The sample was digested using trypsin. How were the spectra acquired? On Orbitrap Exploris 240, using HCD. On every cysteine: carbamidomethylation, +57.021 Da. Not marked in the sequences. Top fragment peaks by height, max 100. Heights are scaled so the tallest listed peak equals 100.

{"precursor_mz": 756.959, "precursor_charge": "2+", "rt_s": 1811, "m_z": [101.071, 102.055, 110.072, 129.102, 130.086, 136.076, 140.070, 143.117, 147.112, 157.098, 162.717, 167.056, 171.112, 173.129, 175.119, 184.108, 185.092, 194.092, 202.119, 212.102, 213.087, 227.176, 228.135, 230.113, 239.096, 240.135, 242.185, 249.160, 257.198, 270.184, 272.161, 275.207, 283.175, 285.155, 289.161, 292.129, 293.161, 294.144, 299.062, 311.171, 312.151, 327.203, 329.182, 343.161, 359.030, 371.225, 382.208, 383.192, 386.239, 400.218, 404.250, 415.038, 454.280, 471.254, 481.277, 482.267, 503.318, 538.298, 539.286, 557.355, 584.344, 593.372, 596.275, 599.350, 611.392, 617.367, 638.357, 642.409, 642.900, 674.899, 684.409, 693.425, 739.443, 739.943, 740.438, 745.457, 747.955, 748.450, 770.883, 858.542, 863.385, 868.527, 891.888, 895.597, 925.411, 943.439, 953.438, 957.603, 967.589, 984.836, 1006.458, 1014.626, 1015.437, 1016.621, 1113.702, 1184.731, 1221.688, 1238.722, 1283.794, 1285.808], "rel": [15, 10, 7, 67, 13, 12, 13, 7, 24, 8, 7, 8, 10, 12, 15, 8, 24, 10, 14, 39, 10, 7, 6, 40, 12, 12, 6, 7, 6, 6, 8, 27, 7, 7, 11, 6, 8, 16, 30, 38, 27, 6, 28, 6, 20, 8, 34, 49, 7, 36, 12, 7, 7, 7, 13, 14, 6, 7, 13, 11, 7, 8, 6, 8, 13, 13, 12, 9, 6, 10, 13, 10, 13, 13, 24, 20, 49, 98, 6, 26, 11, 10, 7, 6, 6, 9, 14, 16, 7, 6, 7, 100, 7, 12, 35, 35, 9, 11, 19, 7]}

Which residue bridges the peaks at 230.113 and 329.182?
Delta = 99.069; match: valine (V) (residue mass 99.068).

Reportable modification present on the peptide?
No modification to report.

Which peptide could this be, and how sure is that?
* QTVAVGVIKNVEKK [99%]

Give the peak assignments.
147.112: y1+
275.207: y2+
404.250: y3+
503.318: y4+
617.367: y5+
745.457: y6+
858.542: y7+
957.603: y8+
1014.626: y9+
1113.702: y10+
557.355: y10++
1184.731: y11+
1283.794: y12+
642.409: y12++
230.113: b2+
329.182: b3+
400.218: b4+
1238.722: b12+
129.102: y1-H2O+
130.086: y1-NH3+
257.198: y2-H2O+
386.239: y3-H2O+
599.350: y5-H2O+
684.409: y13-NH3++
212.102: b2-H2O+
213.087: b2-NH3+
311.171: b3-H2O+
312.151: b3-NH3+
382.208: b4-H2O+
383.192: b4-NH3+
481.277: b5-H2O+
482.267: b5-NH3+
538.298: b6-H2O+
539.286: b6-NH3+
638.357: b7-NH3+
1221.688: b12-NH3+
674.899: b13-H2O++
101.071: a1+
202.119: a2+
747.955: p-H2O++
748.450: p-NH3++
143.117: int VA-CO
157.098: int VG
171.112: int VA
228.135: int AVG
242.185: int IK
272.161: int TVA
327.203: int VAVG
343.161: int NVE
471.254: int KNVE
102.055: immonium E

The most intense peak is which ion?
Identity of m/z 1014.626: y9+ - the last 9 residues (GVIKNVEKK), charge 1+.

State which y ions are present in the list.
y1, y2, y3, y4, y5, y6, y7, y8, y9, y10, y11 and y12.